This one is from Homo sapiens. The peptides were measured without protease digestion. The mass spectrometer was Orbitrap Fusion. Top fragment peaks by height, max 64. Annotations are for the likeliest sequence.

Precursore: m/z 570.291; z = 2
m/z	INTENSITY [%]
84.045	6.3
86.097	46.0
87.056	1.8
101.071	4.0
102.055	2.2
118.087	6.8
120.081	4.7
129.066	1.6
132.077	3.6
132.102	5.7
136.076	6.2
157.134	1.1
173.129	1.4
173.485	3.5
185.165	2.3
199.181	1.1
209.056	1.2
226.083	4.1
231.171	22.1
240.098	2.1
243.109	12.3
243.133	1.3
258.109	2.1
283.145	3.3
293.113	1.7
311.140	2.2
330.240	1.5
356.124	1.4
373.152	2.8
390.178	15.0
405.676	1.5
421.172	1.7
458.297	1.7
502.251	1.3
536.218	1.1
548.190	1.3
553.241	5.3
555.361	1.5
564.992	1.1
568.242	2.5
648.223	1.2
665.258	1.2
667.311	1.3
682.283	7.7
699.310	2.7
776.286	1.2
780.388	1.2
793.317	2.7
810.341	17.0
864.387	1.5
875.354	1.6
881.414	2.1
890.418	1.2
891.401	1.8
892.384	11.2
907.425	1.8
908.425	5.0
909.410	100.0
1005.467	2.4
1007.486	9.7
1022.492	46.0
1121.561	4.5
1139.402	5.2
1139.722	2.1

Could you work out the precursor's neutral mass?
Taking the proton mass 1.00728 off the m/z and then multiplying by 2 gives 1138.567 Da.

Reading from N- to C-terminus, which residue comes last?
V, that is, valine.

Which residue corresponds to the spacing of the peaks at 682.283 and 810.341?
The peaks are 128.058 apart, matching glutamine (Q) with residue mass 128.059.

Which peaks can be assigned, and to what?
y_1 +V 118.09
y_2 +L 231.17
y_3 +V 330.24
y_4 +Q 458.30
b_2 +NQ 243.11
b_3 +F 390.18
b_4 +Y 553.24
b_5 +E 682.28
b_6 +Q 810.34
b_7 +V 909.41
b_8 +L 1022.49
b_2-NH3 226.08
b_3-NH3 373.15
b_4-NH3 536.22
b_5-NH3 665.26
b_6-NH3 793.32
b_7-H2O 891.40
b_7-NH3 892.38
b_8-NH3 1005.47
a_1 87.06
a_7 881.41
internal EQ-H2O 240.10
internal EQ 258.11
internal FY-CO 283.15
internal YE 293.11
internal FY 311.14
internal YEQ 421.17
internal QFYE 568.24
immonium E-H2O 84.05
immonium L/I 86.10
immonium Q 101.07
immonium E 102.06
immonium F 120.08
immonium Y 136.08

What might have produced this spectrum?
NQFYEQVLV [secure]

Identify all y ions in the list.
y1, y2, y3 and y4.

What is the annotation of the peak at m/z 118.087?
m/z 118.087 is due to y_1, that is, the last residue (V), charge 1+.